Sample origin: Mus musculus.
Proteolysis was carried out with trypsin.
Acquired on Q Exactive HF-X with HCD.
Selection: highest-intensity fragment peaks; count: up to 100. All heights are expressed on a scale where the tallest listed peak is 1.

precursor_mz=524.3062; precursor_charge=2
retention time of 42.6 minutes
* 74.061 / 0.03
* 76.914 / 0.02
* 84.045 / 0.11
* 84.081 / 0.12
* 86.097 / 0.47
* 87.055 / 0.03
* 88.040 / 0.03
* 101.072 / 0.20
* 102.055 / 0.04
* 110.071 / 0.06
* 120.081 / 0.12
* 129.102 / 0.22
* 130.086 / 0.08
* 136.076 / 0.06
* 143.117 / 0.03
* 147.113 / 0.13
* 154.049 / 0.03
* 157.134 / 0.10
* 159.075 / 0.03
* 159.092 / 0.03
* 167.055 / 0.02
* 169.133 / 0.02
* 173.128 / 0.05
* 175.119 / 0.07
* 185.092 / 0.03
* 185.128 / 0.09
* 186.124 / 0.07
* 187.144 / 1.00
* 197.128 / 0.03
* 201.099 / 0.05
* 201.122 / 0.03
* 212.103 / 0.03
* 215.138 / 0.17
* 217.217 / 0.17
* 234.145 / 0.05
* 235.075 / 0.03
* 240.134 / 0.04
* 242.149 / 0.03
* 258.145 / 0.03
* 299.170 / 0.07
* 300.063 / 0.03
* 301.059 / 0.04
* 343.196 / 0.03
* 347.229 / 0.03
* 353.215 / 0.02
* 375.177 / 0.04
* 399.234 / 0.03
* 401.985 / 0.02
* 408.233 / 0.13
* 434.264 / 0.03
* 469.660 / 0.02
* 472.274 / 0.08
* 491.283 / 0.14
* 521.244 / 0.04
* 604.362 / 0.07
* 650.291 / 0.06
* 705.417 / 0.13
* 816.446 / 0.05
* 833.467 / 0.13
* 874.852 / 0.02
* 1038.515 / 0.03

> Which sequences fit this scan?
TIQTLGSLSK [confident, 99%]

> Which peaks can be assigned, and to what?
[(74.061, "a1"), (84.045, "imm. Q-17"), (84.081, "imm. K-17"), (86.097, "imm. L/I"), (101.072, "imm. Q"), (129.102, "y1-18"), (130.086, "y1-17"), (147.113, "y1"), (173.128, "internal-SL-28"), (187.144, "a2"), (197.128, "b2-18"), (201.122, "internal-SL"), (215.138, "b2"), (234.145, "y2"), (240.134, "internal-LGS-18"), (242.149, "internal-IQ"), (258.145, "internal-LGS"), (343.196, "b3"), (347.229, "y3"), (353.215, "y7(2+)"), (408.233, "y8-18(2+)"), (434.264, "y4"), (491.283, "y5"), (604.362, "y6"), (705.417, "y7"), (816.446, "y8-17"), (833.467, "y8")]

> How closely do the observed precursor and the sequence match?
Expected m/z 524.3059; deviation +0.6 ppm.

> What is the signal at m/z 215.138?
Ion: b2. m/z: 215.138. Corresponds to the first 2 residues (TI), charge 1+.

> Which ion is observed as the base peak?
That peak, m/z 187.144, is a2: the first 2 residues (TI), charge 1+, minus CO.